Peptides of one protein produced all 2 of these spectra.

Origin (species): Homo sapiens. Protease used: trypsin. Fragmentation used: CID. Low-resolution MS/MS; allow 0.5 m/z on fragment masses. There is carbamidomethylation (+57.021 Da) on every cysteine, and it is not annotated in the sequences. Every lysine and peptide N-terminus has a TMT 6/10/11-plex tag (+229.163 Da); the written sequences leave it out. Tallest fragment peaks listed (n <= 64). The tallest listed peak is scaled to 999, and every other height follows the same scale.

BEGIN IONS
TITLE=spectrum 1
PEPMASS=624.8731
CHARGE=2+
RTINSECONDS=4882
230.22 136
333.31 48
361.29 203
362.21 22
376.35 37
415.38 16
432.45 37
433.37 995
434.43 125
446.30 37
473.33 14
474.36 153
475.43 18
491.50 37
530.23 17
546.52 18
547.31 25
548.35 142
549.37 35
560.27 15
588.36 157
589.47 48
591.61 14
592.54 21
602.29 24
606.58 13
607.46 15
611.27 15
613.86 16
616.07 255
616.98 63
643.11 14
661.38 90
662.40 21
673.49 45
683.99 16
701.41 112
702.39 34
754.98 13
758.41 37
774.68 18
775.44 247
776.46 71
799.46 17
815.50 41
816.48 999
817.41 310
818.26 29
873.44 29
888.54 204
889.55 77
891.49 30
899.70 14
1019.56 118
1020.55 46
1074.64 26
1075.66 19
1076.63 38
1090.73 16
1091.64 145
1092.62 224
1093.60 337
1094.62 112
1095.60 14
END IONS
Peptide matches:
1) MINIDGK, probability 99%
Interpreted peaks:
816.48: b5
433.37: y2
817.41: b5 iso1
616.07: precursor-H2O++
775.44: y5
888.54: y6
361.29: b1
588.36: b3
474.36: b2
548.35: y3
434.43: y2 iso1
701.41: b4
661.38: y4
889.55: y6 iso1
776.46: y5 iso1
589.47: b3 iso1
333.31: a1
673.49: a4
758.41: y5-NH3
376.35: y1
446.30: a2
549.37: y3 iso1
702.39: b4 iso1
873.44: b6
362.21: b1 iso1
662.40: y4 iso1
475.43: b2 iso1

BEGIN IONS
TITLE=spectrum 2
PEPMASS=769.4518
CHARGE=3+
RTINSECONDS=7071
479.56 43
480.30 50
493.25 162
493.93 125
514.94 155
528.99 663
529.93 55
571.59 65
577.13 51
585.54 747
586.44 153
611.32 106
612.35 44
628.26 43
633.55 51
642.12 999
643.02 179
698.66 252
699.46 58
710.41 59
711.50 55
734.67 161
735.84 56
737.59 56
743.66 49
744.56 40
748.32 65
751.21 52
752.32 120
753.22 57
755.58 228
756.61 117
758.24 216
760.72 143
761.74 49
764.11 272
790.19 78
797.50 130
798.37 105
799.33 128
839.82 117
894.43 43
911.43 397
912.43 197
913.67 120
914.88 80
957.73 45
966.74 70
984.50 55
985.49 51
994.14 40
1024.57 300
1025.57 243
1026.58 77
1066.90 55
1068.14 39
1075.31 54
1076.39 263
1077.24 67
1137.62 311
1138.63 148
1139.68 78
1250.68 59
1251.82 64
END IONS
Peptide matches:
1) KLGNNALLLNSVMSAFR, probability 99%
Interpreted peaks:
642.12: b8++
585.54: b7++
528.99: b6++
911.43: y8
1137.62: y10
1024.57: y9
698.66: b9++
1025.57: y9 iso1
755.58: b10++
912.43: y8 iso1
493.25: b5++
1138.63: y10 iso1
797.50: y7
799.33: b11++
839.82: b12-H2O++
611.32: y5
1250.68: y11
710.41: y6
1066.90: b16++
480.30: y4
612.35: y5 iso1

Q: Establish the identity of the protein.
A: VPS35 endosomal protein-sorting factor-like (VPS35L, Q7Z3J2).

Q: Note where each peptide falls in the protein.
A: KLGNNALLLNSVMSAFR (420-436), MINIDGK (758-764).

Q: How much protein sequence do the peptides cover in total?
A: covered=24; length=963 residues; coverage=2%